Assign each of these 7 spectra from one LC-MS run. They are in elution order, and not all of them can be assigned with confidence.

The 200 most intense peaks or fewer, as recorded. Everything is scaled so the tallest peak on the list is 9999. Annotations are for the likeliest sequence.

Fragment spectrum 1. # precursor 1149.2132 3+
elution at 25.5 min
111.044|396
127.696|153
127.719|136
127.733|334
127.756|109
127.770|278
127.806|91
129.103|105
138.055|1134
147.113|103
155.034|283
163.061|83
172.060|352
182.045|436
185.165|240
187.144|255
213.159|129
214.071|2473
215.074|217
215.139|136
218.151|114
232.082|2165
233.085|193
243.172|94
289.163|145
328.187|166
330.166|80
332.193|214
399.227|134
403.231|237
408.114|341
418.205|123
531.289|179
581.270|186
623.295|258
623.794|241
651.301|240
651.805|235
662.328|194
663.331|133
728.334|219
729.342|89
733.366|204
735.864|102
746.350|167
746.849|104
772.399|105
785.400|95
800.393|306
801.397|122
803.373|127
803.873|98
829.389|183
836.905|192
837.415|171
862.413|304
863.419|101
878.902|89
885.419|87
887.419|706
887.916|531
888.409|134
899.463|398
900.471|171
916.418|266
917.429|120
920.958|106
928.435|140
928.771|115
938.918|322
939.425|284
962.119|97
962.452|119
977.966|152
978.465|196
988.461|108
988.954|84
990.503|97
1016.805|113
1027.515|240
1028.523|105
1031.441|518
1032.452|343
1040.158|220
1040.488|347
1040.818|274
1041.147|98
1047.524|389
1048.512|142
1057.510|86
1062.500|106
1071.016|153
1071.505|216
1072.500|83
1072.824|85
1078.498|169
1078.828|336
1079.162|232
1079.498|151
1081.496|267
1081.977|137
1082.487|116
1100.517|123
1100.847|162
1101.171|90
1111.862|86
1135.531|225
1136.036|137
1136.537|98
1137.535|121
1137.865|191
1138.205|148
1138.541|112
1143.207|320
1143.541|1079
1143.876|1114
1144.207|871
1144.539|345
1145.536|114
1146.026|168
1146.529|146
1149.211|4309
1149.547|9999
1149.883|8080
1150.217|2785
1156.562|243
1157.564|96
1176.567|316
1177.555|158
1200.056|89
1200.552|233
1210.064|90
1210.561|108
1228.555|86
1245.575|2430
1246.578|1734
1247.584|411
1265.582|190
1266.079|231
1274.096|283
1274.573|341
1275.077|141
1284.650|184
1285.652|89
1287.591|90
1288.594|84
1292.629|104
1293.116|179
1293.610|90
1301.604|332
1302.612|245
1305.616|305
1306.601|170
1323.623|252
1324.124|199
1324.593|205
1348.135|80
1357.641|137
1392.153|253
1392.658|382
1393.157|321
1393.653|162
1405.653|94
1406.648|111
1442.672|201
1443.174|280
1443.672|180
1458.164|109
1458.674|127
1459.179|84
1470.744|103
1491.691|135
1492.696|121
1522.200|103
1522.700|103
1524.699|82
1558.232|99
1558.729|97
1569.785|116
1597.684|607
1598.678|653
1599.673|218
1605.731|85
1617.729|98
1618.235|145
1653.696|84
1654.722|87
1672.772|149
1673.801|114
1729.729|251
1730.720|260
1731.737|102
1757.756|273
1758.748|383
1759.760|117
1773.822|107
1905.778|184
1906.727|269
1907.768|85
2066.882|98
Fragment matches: 147.113: y1, 218.151: y2, 332.193: y3, 403.231: y4, 531.289: y5, 662.328: y6, 733.366: y7, 862.413: y8, 990.503: y9, 1047.524: y10, 1176.567: y11, 1305.616: y12, 1491.691: y13, 746.350: y13 2+, 1605.731: y14, 803.373: y14 2+, 1773.822: y16, 887.419: y16 2+, 938.918: y17 2+, 988.461: y18 2+, 1081.496: y20 2+, 1210.064: y22 2+, 1274.096: y23 2+, 1323.623: y24 2+, 1392.153: y25 2+, 1442.672: y26 2+, 1078.498: y29 3+, 213.159: b2, 328.187: b3, 399.227: b4, 800.393: b7, 899.463: b8, 1027.515: b9, 1156.562: b10, 1284.650: b11, 1470.744: b13, 735.864: b13 2+, 1569.785: b14, 785.400: b14 2+, 1672.772: b15, 836.905: b15 2+, 885.419: b16 2+, 920.958: b17 2+, 977.966: b18 2+, 1071.016: b19 2+, 1135.531: b20 2+, 1200.056: b21 2+, 1228.555: b22 2+, 1292.629: b23 2+, 1458.164: b26 2+, 1522.200: b27 2+, 129.103: y1-H2O, 1287.591: y12-H2O, 878.902: y16-NH3 2+, 1265.582: y23-NH3 2+, 1062.500: b19-NH3 2+, 1348.135: b24-H2O 2+, 185.165: a2, 772.399: a7, 1143.207: prec-H2O 3+, 1143.541: prec-NH3 3+, 1149.211: prec 3+, 663.331: y6 13C, 746.849: y13 2+ 13C, 801.397: b7 13C, 803.873: y14 2+ 13C, 863.419: y8 13C, 887.916: y16 2+ 13C, 900.471: b8 13C, 939.425: y17 2+ 13C, 978.465: b18 2+ 13C, 988.954: y18 2+ 13C, 1028.523: b9 13C, 1078.828: y29 3+ 13C, 1079.162: y29 3+ 13C2, 1079.498: y29 3+ 13C3, 1136.036: b20 2+ 13C, 1136.537: b20 2+ 13C2, 1143.876: prec-NH3 3+ 13C, 1144.207: prec-NH3 3+ 13C2, 1144.539: prec-NH3 3+ 13C3, 1149.547: prec 3+ 13C, 1149.883: prec 3+ 13C2, 1150.217: prec 3+ 13C3, 1157.564: b10 13C, 1200.552: b21 2+ 13C, 1210.561: y22 2+ 13C, 1266.079: y23-NH3 2+ 13C, 1285.652: b11 13C, 1288.594: y12-H2O 13C, 1324.124: y24 2+ 13C, 1392.658: y25 2+ 13C, 1393.157: y25 2+ 13C2, 1393.653: y25 2+ 13C3, 1443.174: y26 2+ 13C, 1443.672: y26 2+ 13C2, 1458.674: b26 2+ 13C, 1459.179: b26 2+ 13C2, 1492.696: y13 13C, 1522.700: b27 2+ 13C
Peptide candidates:
* LVDAYTHVQEKGEVCPANWEEGKEAMQANAK, 0.90
Protein match: Thioredoxin peroxidase (Celly_3027, F0RCW2)
Residues: 173-203
Organism: Cellulophaga lytica

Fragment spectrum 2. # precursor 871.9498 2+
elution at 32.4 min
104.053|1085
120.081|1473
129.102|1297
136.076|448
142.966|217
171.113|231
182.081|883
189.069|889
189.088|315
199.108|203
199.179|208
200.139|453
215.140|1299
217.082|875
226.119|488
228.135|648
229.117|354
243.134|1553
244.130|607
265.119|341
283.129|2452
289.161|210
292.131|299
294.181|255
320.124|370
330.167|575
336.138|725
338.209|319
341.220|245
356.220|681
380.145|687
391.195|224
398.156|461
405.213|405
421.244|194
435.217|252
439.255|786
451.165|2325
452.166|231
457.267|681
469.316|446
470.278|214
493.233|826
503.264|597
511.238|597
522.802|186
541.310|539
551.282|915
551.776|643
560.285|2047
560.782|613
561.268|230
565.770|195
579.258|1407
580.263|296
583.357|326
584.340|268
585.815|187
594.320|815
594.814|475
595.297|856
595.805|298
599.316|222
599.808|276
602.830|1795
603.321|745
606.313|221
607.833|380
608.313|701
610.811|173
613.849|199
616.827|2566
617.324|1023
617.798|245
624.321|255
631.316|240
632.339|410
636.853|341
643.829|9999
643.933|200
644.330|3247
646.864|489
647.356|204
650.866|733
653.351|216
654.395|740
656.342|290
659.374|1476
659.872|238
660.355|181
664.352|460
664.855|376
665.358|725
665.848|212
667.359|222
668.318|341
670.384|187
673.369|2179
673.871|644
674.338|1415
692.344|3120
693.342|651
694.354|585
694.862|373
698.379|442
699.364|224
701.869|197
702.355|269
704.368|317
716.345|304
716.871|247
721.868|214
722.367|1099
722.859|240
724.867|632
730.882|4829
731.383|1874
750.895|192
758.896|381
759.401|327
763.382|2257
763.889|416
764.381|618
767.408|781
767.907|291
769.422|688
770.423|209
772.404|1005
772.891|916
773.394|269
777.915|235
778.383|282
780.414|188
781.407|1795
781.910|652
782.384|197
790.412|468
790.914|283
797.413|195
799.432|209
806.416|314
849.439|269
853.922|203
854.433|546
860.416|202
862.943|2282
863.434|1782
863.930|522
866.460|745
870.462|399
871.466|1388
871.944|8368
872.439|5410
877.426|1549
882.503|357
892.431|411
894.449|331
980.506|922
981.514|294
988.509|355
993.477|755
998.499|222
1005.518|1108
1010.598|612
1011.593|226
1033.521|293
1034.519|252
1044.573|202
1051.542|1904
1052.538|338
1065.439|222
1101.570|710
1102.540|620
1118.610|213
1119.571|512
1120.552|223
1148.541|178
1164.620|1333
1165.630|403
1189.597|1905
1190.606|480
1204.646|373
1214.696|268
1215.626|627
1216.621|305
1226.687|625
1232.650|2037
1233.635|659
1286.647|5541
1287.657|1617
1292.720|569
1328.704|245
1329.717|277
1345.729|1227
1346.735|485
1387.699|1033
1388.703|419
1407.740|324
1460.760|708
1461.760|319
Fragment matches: 289.161: y2, 631.316: y5, 778.383: y6, 892.431: y7, 993.477: y8, 1189.597: y10, 595.297: y10 2+, 1286.647: y11, 643.829: y11 2+, 1387.699: y12, 750.895: y13 2+, 243.134: b2, 356.220: b3, 457.267: b4, 338.209: b3-H2O, 439.255: b4-H2O, 215.140: a2, 862.943: prec-H2O 2+, 294.181: internal PPV, 656.342: internal PPVTNF, 120.081: F immonium, 644.330: y11 2+ 13C, 1190.606: y10 13C, 1287.657: y11 13C, 1388.703: y12 13C
Peptide candidates:
* ELITPPVTNFNVENR, 0.60

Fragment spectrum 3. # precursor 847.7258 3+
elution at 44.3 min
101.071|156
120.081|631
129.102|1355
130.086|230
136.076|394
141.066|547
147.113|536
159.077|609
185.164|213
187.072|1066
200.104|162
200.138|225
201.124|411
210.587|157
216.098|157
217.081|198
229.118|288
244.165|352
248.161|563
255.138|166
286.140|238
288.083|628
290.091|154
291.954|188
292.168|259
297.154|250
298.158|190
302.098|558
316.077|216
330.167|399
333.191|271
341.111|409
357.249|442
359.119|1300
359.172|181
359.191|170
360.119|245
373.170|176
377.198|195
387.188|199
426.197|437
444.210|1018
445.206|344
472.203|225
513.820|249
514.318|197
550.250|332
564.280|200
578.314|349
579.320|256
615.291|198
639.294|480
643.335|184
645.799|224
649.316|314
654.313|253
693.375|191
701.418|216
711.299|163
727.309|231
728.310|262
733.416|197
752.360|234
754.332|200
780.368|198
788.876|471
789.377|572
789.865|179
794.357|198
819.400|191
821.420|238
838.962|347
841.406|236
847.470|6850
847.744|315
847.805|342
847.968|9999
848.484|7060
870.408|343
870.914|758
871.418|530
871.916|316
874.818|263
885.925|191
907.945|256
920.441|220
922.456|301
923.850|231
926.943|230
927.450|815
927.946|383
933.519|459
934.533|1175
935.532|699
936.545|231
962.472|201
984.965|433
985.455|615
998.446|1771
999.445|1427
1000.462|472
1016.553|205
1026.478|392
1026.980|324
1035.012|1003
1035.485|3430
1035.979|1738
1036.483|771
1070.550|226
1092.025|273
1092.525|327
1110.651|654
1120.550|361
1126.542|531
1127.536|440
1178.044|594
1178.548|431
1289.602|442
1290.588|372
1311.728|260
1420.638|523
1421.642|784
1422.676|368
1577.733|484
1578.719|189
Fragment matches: 147.113: y1, 248.161: y2, 377.198: y3, 639.294: y5, 754.332: y6, 998.446: y8, 1126.542: y9, 1289.602: y10, 1420.638: y11, 788.876: y13 2+, 870.408: y14 2+, 926.943: y15 2+, 187.072: b2, 302.098: b3, 359.119: b4, 472.203: b5, 129.102: y1-H2O, 130.086: y1-NH3, 359.191: y3-H2O, 780.368: y13-NH3 2+, 1026.478: y17-NH3 2+, 341.111: b4-H2O, 159.077: a2, 444.210: a5, 286.140: internal DGI, 288.083: internal DDG, 330.167: internal ITD, 387.188: internal DGIT, 120.081: F immonium, 136.076: Y immonium, 360.119: b4 13C, 789.377: y13 2+ 13C, 870.914: y14 2+ 13C, 871.418: y14 2+ 13C2, 871.916: y14 2+ 13C3, 927.450: y15 2+ 13C, 927.946: y15 2+ 13C2, 999.445: y8 13C, 1026.980: y17-NH3 2+ 13C, 1127.536: y9 13C, 1421.642: y11 13C
Peptide candidates:
* ADDGITDLYGVMYKPFDFDETK picked at isotope +1, 0.99
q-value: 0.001
Protein match: Peptidase S9B dipeptidylpeptidase IV domain protein (Celly_3205, F0REK7)
Residues: 571-592
Organism: Cellulophaga lytica

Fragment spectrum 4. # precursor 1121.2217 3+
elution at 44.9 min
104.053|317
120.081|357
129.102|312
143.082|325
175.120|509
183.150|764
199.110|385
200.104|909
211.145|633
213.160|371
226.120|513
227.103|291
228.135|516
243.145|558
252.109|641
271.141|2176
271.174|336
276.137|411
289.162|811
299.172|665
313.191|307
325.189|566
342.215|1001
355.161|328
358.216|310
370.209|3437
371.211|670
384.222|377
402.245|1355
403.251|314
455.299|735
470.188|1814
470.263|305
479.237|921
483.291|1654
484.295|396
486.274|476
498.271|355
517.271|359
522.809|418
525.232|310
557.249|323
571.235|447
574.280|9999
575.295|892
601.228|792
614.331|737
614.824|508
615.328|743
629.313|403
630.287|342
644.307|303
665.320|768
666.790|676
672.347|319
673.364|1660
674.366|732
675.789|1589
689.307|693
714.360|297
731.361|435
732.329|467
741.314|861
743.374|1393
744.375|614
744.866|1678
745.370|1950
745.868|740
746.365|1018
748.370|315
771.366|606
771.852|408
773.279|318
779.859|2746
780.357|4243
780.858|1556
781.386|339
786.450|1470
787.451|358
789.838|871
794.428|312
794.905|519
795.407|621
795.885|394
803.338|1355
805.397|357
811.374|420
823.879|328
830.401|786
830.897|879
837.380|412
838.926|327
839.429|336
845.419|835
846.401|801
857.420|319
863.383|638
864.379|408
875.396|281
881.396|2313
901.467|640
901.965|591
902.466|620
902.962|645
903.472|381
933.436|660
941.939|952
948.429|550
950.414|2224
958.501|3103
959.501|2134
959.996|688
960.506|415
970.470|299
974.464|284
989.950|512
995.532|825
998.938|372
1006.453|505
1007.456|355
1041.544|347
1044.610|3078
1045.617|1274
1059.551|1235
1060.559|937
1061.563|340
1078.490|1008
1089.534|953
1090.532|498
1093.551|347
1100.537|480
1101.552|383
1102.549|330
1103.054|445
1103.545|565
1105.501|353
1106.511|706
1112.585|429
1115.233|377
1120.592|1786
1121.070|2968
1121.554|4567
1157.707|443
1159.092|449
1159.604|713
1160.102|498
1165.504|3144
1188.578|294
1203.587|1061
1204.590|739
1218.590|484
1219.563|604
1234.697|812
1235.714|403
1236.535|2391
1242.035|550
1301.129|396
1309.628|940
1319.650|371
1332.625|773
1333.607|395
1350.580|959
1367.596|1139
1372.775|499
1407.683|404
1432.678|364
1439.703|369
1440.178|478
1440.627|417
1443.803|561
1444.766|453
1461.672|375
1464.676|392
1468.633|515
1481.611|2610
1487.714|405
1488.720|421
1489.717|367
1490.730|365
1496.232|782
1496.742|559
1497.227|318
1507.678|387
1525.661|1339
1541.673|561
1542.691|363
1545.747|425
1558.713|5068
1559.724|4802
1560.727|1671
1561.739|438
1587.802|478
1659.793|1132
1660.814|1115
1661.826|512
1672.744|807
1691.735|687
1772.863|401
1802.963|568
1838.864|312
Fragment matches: 175.120: y1, 289.162: y2, 402.245: y3, 517.271: y4, 673.364: y6, 786.450: y7, 901.467: y8, 958.501: y9, 1089.534: y10, 1203.587: y11, 1332.625: y12, 1461.672: y13, 1558.713: y14, 779.859: y14 2+, 1659.793: y15, 830.401: y15 2+, 1772.863: y16, 143.082: b2, 200.104: b3, 271.141: b4, 370.209: b5, 483.291: b6, 614.331: b7, 743.374: b8, 1100.537: b11, 614.824: b12 2+, 1488.720: b14, 744.866: b14 2+, 1587.802: b15, 1541.673: y14-NH3, 243.145: a4, 342.215: a5, 455.299: a6, 228.135: internal GAV, 299.172: internal AGAV, 470.188: internal PEEN, 486.274: internal PIM[Oxidation]K, 601.228: internal PEENM, 104.053: M immonium, 371.211: b5 13C, 403.251: y3 13C, 484.295: b6 13C, 615.328: b12 2+ 13C, 674.366: y6 13C, 744.375: b8 13C, 745.370: b14 2+ 13C, 745.868: b14 2+ 13C2, 746.365: b14 2+ 13C3, 780.357: y14 2+ 13C, 780.858: y14 2+ 13C2, 787.451: y7 13C, 830.897: y15 2+ 13C, 902.466: y8 13C, 903.472: y8 13C2, 959.501: y9 13C, 960.506: y9 13C2, 1090.532: y10 13C, 1204.590: y11 13C, 1489.717: b14 13C, 1490.730: b14 13C2, 1559.724: y14 13C, 1560.727: y14 13C2, 1561.739: y14 13C3
Peptide candidates:
* AAGAVIMEPIM[Oxidation]KMEVLTPEENMGDIVGDLNR picked at isotope +2, 0.85
* AAGAVIMEPIMKM[Oxidation]EVLTPEENMGDIVGDLNR picked at isotope +2, 0.15
The fragments leave the site open.
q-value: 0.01
Protein match: Elongation factor G (fusA, F0REZ0)
Residues: 610-640
Organism: Cellulophaga lytica

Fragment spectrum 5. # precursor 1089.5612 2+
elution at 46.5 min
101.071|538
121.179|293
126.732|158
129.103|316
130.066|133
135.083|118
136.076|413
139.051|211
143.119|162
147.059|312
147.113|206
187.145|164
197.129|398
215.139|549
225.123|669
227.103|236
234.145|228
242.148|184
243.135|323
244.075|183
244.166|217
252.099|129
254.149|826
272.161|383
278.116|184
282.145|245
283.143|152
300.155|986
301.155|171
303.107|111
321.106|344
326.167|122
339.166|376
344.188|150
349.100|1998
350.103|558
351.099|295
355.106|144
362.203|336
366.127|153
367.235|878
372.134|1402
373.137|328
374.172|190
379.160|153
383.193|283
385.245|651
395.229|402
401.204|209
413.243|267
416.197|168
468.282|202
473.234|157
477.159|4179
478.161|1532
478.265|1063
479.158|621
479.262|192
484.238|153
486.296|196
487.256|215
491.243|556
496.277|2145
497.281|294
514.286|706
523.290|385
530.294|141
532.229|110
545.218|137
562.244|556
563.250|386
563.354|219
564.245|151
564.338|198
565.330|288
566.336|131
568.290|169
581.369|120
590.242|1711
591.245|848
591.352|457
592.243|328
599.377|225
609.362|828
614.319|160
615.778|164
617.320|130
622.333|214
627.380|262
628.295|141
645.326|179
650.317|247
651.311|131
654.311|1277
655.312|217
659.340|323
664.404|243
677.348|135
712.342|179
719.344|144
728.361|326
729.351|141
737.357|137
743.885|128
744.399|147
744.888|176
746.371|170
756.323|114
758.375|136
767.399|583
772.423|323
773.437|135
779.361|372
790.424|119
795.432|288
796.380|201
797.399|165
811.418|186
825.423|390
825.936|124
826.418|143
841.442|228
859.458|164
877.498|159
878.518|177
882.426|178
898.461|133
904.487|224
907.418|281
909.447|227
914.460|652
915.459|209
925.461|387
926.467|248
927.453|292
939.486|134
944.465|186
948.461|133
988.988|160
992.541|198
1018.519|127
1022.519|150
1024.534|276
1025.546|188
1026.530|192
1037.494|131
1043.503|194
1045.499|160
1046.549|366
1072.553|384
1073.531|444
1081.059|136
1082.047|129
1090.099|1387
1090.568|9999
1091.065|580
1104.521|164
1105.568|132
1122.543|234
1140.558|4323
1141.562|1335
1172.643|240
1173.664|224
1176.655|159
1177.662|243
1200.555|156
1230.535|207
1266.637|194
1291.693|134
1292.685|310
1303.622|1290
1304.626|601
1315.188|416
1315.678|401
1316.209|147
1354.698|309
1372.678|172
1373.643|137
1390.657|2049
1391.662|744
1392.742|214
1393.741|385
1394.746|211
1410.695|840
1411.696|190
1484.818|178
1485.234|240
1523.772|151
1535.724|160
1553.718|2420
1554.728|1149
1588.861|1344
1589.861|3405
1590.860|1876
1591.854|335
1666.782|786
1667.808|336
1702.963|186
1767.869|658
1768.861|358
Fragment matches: 147.113: y1, 565.330: y5, 664.404: y6, 992.541: y9, 1176.655: y11, 1291.693: y12, 1392.742: y13, 1588.861: y15, 349.100: b2, 477.159: b3, 590.242: b4, 129.103: y1-H2O, 147.059: a1, 321.106: a2, 562.244: a4, 101.071: Q immonium, 350.103: b2 13C, 478.161: b3 13C, 563.250: a4 13C, 566.336: y5 13C, 591.245: b4 13C, 592.243: b4 13C2
Peptide candidates:
* C[+71.0371]C[+71.0371]QIPVTDAIDNVVFTVAK, 0.65

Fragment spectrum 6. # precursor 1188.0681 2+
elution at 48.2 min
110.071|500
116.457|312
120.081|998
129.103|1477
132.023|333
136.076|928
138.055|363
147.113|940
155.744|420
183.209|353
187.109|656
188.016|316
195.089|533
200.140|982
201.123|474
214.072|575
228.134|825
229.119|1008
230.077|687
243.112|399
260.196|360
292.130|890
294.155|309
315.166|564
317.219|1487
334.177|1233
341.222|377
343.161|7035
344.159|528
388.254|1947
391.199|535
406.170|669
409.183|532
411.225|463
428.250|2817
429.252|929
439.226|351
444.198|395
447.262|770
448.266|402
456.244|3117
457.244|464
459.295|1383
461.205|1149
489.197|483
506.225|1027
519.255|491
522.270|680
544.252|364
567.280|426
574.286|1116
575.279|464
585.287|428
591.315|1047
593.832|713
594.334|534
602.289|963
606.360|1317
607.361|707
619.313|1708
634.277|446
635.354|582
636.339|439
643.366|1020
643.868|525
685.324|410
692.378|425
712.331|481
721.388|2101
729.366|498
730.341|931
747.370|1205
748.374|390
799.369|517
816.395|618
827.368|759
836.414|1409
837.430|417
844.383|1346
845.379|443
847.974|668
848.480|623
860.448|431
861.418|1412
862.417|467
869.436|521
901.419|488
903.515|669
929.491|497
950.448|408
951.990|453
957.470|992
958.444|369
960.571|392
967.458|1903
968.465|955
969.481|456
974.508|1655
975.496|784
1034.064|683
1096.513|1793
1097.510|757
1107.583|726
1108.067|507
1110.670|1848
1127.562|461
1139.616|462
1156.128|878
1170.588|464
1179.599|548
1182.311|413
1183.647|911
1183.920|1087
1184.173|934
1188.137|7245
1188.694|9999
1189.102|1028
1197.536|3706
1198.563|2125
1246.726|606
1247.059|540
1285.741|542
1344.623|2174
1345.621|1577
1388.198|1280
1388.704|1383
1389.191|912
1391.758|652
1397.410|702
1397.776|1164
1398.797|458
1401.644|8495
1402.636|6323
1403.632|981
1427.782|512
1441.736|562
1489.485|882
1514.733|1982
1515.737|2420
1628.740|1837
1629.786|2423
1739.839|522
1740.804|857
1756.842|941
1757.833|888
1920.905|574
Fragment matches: 147.113: y1, 260.196: y2, 317.219: y3, 388.254: y4, 459.295: y5, 606.360: y6, 721.388: y7, 836.414: y8, 967.458: y9, 1096.513: y10, 1197.536: y11, 1344.623: y12, 1401.644: y13, 1514.733: y14, 1628.740: y15, 1756.842: y16, 229.119: b2, 343.161: b3, 456.244: b4, 619.313: b5, 747.370: b6, 861.418: b7, 974.508: b8, 129.103: y1-H2O, 950.448: y9-NH3, 439.226: b4-NH3, 602.289: b5-NH3, 729.366: b6-H2O, 730.341: b6-NH3, 844.383: b7-NH3, 957.470: b8-NH3, 201.123: a2, 315.166: a3, 428.250: a4, 591.315: a5, 200.140: internal NL-CO, 228.134: internal NL, 230.077: internal DN, 292.130: internal YQ, 391.199: internal NLY, 506.225: internal DNLY, 519.255: internal NLYQ, 120.081: F immonium, 136.076: Y immonium, 429.252: a4 13C, 457.244: b4 13C, 607.361: y6 13C, 748.374: b6 13C, 845.379: b7-NH3 13C, 862.417: b7 13C, 968.465: y9 13C, 1097.510: y10 13C, 1345.621: y12 13C, 1402.636: y13 13C, 1403.632: y13 13C2, 1515.737: y14 13C, 1757.833: y16 13C
Peptide candidates:
* LDNLYQNLGFTEMDDFAAGIK, 0.99
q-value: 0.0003
Protein match: Dipeptidyl-peptidase IV (Celly_3275, F0RF75)
Residues: 522-542
Organism: Cellulophaga lytica

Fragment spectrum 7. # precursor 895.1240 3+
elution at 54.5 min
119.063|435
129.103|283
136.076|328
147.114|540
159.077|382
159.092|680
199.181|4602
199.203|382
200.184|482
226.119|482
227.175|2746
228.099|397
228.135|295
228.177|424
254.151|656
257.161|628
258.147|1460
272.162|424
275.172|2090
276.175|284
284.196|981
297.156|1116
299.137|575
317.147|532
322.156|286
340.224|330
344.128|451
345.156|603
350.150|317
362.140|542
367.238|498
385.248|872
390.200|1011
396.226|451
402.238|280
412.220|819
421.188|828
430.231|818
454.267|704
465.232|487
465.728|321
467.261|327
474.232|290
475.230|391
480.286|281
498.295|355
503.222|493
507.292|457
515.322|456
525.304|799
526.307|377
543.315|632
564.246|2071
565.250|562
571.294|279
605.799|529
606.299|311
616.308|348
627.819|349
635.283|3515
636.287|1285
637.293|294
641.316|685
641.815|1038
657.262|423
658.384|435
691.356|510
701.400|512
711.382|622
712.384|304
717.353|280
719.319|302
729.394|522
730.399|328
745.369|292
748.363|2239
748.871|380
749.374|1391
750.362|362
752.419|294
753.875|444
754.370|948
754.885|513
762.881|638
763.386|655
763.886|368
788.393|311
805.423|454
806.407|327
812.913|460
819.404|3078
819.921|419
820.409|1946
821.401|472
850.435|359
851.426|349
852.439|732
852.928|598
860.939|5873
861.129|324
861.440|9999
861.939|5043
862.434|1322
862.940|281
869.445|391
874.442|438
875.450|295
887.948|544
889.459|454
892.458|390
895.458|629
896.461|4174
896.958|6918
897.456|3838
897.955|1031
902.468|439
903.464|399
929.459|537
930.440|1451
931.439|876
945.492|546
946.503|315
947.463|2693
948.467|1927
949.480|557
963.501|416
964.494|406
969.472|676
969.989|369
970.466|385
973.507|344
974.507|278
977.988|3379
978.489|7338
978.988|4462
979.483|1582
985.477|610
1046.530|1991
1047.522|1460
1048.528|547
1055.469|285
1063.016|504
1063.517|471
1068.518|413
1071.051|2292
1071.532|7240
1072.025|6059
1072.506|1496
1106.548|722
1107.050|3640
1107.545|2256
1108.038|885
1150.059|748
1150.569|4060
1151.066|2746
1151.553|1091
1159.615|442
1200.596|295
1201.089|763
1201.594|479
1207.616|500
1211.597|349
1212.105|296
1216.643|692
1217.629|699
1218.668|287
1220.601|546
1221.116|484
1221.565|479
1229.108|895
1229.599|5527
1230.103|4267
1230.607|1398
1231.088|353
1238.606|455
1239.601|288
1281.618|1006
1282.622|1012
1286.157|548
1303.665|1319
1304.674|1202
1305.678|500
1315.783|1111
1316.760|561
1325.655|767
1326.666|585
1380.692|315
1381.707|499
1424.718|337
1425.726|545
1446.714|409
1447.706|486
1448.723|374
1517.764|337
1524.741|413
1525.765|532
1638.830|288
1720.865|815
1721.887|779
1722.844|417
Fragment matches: none made
Peptide candidates: none found

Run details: Species listed for the study: Cellulophaga lytica and Pseudosulfitobacter pseudonitzschiae. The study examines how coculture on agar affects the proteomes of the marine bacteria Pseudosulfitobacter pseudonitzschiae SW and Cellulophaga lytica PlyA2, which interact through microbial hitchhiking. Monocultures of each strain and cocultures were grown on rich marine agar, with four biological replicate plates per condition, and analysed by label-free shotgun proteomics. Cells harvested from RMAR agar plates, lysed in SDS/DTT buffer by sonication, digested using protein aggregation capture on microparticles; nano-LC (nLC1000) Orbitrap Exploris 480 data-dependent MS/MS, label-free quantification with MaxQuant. Recorded for this sample: material: cells from agar colonies; medium: RMAR agar (1.2% agar). Proteins were proteolysed with trypsin. Fragmentation by HCD; spectra measured on Orbitrap Exploris 480.